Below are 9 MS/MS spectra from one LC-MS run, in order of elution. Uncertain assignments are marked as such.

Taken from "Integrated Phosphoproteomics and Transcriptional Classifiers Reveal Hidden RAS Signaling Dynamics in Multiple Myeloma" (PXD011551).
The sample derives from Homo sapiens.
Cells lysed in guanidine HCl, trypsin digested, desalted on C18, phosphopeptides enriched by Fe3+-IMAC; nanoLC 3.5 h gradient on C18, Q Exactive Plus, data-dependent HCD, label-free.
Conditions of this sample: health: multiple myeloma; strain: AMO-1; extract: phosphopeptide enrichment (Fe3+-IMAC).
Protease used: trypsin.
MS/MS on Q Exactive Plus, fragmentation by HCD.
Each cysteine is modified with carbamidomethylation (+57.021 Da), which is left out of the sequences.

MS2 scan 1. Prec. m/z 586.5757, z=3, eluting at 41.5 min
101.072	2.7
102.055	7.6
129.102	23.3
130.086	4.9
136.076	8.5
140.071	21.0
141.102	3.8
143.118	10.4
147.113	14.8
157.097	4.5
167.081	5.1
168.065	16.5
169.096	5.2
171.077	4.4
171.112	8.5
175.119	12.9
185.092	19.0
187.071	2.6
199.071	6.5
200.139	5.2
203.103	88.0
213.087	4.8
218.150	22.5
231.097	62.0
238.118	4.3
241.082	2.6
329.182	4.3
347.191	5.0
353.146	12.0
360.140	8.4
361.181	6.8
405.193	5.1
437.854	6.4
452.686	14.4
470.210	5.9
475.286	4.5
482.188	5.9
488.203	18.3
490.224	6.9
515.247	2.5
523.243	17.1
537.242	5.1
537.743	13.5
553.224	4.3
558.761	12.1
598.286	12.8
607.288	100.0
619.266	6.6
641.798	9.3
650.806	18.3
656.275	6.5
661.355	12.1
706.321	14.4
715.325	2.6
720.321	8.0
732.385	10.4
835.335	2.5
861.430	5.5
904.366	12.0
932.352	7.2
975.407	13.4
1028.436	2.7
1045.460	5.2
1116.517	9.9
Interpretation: TEESPAS[Phospho]DEAGEKEAK
Confidence: almost certain
Also possible: none
Chemical formula: C67H109N18O35P
Matched intensity: 62%
Organism: Homo sapiens
Ion assignments: 102.055 -> imm(E) | 129.102 -> y1-H2O | 130.086 -> y1-NH3 | 141.102 -> internal PA-CO | 147.113 -> y1 | 157.097 -> internal SP-CO | 167.081 -> internal SP-H2O | 169.096 -> internal PA | 185.092 -> internal SP | 187.071 -> internal GE | 200.139 -> y2-H2O | 203.103 -> a2 | 213.087 -> b2-H2O | 218.150 -> y2 | 231.097 -> b2 | 329.182 -> y3-H2O | 347.191 -> y3 | 360.140 -> b3 | 475.286 -> y4 | 523.243 -> y10-H3PO4++ | 558.761 -> y11-H3PO4++ | 607.288 -> y12-H3PO4++ | 650.806 -> y13-H3PO4++ | 656.275 -> y12++ | 661.355 -> y6 | 715.325 -> y14-H3PO4++ | 732.385 -> y7 | 861.430 -> y8 | 1116.517 -> y11-H3PO4

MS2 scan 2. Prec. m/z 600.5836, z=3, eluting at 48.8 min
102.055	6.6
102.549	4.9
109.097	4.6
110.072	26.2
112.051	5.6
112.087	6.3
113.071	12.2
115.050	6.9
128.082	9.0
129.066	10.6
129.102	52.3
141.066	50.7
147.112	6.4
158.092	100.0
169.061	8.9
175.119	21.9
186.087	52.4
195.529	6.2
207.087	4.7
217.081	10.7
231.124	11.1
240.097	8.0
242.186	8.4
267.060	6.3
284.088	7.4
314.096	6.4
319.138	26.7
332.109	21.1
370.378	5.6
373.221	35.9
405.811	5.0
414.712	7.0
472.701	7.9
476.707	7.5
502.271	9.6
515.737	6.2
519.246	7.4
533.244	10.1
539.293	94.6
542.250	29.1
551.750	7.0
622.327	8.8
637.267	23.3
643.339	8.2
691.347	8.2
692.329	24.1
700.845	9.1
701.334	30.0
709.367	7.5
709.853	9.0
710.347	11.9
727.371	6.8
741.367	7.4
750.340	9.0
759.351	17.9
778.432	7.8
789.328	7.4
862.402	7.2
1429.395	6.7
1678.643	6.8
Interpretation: NADSEIKHST[Phospho]PS[Phospho]PTR
Confidence: about even
Also possible: NADSEIKHS[Phospho]TPS[Phospho]PTR [less likely]; NADS[Phospho]EIKHSTPS[Phospho]PTR [less likely]
Localization is not certain.
Organism: Homo sapiens
Ion assignments, assuming the first: 102.055 -> imm(E) | 110.072 -> imm(H) | 112.087 -> imm(R-NH3) | 158.092 -> a2 | 169.061 -> b2-NH3 | 175.119 -> y1 | 186.087 -> b2 | 217.081 -> internal SE | 242.186 -> internal IK | 284.088 -> b3-NH3 | 314.096 -> internal DSE-H2O | 319.138 -> y5++ | 332.109 -> internal DSE | 373.221 -> y3 | 472.701 -> y8-H3PO4++ | 539.293 -> y5-H3PO4 | 637.267 -> y5 | 701.334 -> y12-H3PO4++

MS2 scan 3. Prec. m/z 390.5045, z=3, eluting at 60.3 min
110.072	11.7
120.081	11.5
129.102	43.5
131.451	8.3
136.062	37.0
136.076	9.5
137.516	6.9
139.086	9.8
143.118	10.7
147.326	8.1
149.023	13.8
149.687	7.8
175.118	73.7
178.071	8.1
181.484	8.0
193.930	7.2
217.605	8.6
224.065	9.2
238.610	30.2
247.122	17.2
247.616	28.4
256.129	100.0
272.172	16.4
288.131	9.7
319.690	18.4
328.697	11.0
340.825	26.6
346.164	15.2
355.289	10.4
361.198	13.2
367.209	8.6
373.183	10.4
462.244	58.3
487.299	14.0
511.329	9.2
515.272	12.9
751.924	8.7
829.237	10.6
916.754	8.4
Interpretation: KDES[Phospho]PATWR
Confidence: highly likely
Also possible: none
Chemical formula: C47H73N14O19P
Matched intensity: 22%
Organism: Homo sapiens
Ion assignments: 175.118 -> y1 | 361.198 -> y2 | 462.244 -> y3 | 515.272 -> y4-H2O

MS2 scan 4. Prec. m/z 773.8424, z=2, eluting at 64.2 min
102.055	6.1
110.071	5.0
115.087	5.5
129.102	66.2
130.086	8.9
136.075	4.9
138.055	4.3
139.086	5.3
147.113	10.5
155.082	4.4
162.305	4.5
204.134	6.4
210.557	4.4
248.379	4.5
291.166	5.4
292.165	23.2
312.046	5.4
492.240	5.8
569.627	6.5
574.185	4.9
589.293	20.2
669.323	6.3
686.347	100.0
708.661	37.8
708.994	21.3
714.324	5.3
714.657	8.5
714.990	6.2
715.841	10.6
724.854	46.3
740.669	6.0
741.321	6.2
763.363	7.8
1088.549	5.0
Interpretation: KYS[Phospho]DSSLPPSNSGK
Confidence: about even
Also possible: KYSDS[Phospho]SLPPSNSGK [less likely]; KYSDSS[Phospho]LPPSNSGK [less likely]
Localization is not certain.
Organism: Homo sapiens
Ion assignments, assuming the first: 129.102 -> y1-H2O | 130.086 -> y1-NH3 | 136.075 -> imm(Y) | 147.113 -> y1 | 204.134 -> y2 | 291.166 -> y3 | 292.165 -> b2 | 492.240 -> y5 | 574.185 -> b4 | 589.293 -> y6 | 669.323 -> y7-NH3 | 686.347 -> y7 | 724.854 -> p-H3PO4++ | 763.363 -> b7-H3PO4

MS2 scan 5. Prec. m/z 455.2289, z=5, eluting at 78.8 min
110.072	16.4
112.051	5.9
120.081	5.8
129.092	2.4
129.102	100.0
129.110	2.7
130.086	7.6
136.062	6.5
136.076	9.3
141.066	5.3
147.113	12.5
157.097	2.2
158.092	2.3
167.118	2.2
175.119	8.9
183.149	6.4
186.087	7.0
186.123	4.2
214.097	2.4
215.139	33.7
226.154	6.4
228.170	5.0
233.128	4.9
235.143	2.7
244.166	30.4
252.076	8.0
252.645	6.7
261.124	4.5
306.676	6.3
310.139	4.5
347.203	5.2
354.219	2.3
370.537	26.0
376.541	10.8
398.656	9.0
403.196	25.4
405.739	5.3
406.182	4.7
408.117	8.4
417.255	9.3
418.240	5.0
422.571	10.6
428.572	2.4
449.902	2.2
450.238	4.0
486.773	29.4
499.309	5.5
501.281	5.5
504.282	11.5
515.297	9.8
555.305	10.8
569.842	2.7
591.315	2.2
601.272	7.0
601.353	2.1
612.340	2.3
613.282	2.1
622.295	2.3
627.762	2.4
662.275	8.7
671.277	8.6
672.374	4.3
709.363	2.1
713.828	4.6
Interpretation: VKPETPPRQSHSGSIS[Phospho]PYPK
Confidence: about even
Also possible: VKPETPPRQSHSGS[Phospho]ISPYPK [less likely]; VKPETPPRQSHS[Phospho]GSISPYPK [less likely]; VKPETPPRQS[Phospho]HSGSISPYPK [less likely]
Localization is not certain.
Organism: Homo sapiens
Ion assignments, assuming the first: 110.072 -> imm(H) | 129.102 -> y1-H2O | 130.086 -> y1-NH3 | 136.076 -> imm(Y) | 147.113 -> y1 | 226.154 -> y2-H2O | 228.170 -> b2 | 244.166 -> y2 | 252.645 -> y4++ | 504.282 -> y4 | 671.277 -> y5

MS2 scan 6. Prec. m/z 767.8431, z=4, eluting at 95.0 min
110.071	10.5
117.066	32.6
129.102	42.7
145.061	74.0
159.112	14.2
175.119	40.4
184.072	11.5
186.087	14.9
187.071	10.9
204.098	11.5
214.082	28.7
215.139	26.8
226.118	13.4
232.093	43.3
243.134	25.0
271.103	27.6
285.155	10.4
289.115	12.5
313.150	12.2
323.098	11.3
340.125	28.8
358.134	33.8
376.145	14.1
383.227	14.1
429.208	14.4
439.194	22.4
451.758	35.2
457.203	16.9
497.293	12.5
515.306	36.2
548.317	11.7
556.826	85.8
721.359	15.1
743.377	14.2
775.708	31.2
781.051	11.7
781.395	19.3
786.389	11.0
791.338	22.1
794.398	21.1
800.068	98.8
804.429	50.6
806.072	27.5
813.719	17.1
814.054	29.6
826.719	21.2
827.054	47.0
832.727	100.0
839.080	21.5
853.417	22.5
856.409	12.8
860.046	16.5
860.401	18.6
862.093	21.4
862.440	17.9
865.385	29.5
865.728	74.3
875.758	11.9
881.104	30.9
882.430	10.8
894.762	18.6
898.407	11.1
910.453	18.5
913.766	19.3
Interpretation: SGSGSVGNGSSRYS[Phospho]PSQNS[Phospho]PIHHIPSRR
Confidence: about even
Also possible: SGSGSVGNGSSRYS[Phospho]PS[Phospho]QNSPIHHIPSRR [less likely]; SGSGSVGNGSS[Phospho]RYSPSQNS[Phospho]PIHHIPSRR [less likely]; SGSGSVGNGS[Phospho]SRYSPSQNS[Phospho]PIHHIPSRR [less likely]
Localization is not certain.
Ion assignments, assuming the first: 110.071 -> imm(H) | 117.066 -> a2 | 145.061 -> b2 | 175.119 -> y1 | 204.098 -> a3 | 214.082 -> b3-H2O | 232.093 -> b3 | 271.103 -> b4-H2O | 289.115 -> b4 | 313.150 -> internal PSQ | 358.134 -> b5-H2O | 376.145 -> b5 | 383.227 -> y6++ | 451.758 -> y7++ | 457.203 -> b6-H2O | 497.293 -> y4-H2O | 515.306 -> y4 | 548.317 -> y9-NH3++ | 556.826 -> y9++ | 804.429 -> y14-H3PO4++ | 853.417 -> y14++ | 865.385 -> y22+++ | 898.407 -> y23+++

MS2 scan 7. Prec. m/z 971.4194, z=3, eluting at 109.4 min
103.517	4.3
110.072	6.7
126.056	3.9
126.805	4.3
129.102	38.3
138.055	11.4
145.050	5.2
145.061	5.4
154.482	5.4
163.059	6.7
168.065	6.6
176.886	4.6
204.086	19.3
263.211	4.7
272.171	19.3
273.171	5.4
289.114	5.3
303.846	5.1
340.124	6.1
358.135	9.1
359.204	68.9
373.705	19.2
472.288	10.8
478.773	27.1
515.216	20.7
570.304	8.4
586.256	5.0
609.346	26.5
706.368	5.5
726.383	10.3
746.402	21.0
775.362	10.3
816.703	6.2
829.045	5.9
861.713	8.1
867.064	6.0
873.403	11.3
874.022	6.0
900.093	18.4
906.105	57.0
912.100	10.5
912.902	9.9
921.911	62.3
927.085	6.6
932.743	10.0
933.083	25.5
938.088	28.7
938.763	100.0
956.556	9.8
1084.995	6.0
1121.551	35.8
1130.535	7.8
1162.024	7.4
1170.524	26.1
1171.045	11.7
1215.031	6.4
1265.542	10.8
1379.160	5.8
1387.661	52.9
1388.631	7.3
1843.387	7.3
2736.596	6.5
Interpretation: SGSGSVGNGSSRYS[Phospho]PSQNS[Phospho]PIHHIPSR
Confidence: about even
Also possible: SGSGSVGNGS[Phospho]SRYSPSQNS[Phospho]PIHHIPSR [less likely]; SGSGSVGNGSS[Phospho]RYSPSQNS[Phospho]PIHHIPSR [less likely]
Localization is not certain.
Ion assignments, assuming the first: 110.072 -> imm(H) | 145.061 -> b2 | 289.114 -> b4 | 358.135 -> b5-H2O | 359.204 -> y3 | 373.705 -> y6++ | 472.288 -> y4 | 478.773 -> y8++ | 570.304 -> y10-H3PO4++ | 609.346 -> y5 | 726.383 -> y13-H3PO4++ | 746.402 -> y6 | 775.362 -> y13++ | 938.763 -> p-H3PO4+++ | 1084.995 -> y19-H3PO4++ | 1170.524 -> y21-H3PO4++ | 1265.542 -> b14-H3PO4

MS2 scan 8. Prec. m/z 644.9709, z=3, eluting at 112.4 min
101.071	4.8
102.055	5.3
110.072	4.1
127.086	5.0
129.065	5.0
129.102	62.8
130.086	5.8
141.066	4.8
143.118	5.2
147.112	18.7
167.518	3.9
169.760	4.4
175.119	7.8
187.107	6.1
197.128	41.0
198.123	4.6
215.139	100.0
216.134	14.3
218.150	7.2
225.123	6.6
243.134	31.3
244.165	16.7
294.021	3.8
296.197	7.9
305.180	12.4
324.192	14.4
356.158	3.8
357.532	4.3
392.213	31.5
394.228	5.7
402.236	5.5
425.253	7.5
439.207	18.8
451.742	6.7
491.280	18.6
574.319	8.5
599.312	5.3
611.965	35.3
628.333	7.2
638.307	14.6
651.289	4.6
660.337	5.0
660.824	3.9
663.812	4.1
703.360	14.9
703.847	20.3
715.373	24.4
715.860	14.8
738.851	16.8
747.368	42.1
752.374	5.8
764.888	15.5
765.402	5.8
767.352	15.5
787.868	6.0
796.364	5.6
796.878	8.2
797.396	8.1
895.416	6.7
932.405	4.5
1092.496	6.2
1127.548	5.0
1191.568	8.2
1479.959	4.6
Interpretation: ELVSSKVS[Phospho]GAQEM[Oxidation]VSSAK
Confidence: highly likely
Also possible: none
Chemical formula: C76H134N21O33PS
Matched intensity: 63%
Organism: Homo sapiens
Ion assignments: 101.071 -> imm(Q) | 102.055 -> a1 | 129.065 -> internal GA | 129.102 -> y1-H2O | 130.086 -> y1-NH3 | 147.112 -> y1 | 187.107 -> internal VS | 198.123 -> internal SK-H2O | 215.139 -> a2 | 216.134 -> internal SK | 218.150 -> y2 | 225.123 -> b2-H2O | 243.134 -> b2 | 305.180 -> y3 | 324.192 -> b3-H2O | 392.213 -> y4 | 402.236 -> internal VSSK | 439.207 -> y8-H2O++ | 491.280 -> y5 | 574.319 -> y6-CH4SO | 599.312 -> b12-H3PO4++ | 638.307 -> y6 | 660.337 -> y13-H3PO4++ | 703.360 -> y7-CH4SO | 703.847 -> y14-H3PO4++ | 747.368 -> y15-H3PO4++ | 767.352 -> y7 | 796.364 -> y15++ | 895.416 -> y8 | 1092.496 -> y11-H3PO4 | 1191.568 -> y12-H3PO4

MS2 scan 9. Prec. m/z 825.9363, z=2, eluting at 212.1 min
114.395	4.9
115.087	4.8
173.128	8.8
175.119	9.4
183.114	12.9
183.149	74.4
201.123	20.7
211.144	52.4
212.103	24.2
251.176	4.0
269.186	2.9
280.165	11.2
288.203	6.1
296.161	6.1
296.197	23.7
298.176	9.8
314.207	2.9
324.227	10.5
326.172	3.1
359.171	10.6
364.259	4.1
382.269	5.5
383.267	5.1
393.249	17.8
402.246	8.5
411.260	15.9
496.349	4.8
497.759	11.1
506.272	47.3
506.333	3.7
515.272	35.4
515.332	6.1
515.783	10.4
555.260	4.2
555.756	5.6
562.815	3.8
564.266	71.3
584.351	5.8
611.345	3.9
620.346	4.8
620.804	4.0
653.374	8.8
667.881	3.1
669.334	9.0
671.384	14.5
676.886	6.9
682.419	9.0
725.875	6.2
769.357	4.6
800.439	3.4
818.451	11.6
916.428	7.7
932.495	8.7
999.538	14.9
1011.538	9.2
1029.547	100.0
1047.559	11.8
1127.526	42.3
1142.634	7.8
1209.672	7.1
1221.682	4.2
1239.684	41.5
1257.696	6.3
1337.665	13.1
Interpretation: ISLPLPNFSS[Phospho]LNLR
Confidence: highly likely
Also possible: ISLPLPNFS[Phospho]SLNLR [less likely]
Localization is not certain.
Chemical formula: C72H120N19O23P
Matched intensity: 79%
Organism: Homo sapiens
Ion assignments, assuming the first: 173.128 -> a2 | 175.119 -> y1 | 183.114 -> b2-H2O | 183.149 -> internal LP-CO | 201.123 -> b2 | 211.144 -> internal LP | 212.103 -> internal PN | 280.165 -> internal SLP-H2O | 288.203 -> y2 | 296.197 -> b3-H2O | 298.176 -> internal SLP | 314.207 -> b3 | 324.227 -> internal LPL | 359.171 -> internal PNF | 383.267 -> a4 | 393.249 -> b4-H2O | 402.246 -> y3 | 411.260 -> b4 | 506.333 -> b5-H2O | 515.272 -> y9-H3PO4++ | 515.332 -> y4 | 555.260 -> y9-H2O++ | 555.756 -> y9-NH3++ | 564.266 -> y9++ | 584.351 -> y5-H3PO4 | 620.346 -> y11-H3PO4++ | 620.804 -> y10++ | 669.334 -> y11++ | 671.384 -> y6-H3PO4 | 676.886 -> y12-H3PO4++ | 725.875 -> y12++ | 769.357 -> y6 | 818.451 -> y7-H3PO4 | 916.428 -> y7 | 932.495 -> y8-H3PO4 | 1029.547 -> y9-H3PO4 | 1127.526 -> y9 | 1142.634 -> y10-H3PO4 | 1239.684 -> y11-H3PO4 | 1337.665 -> y11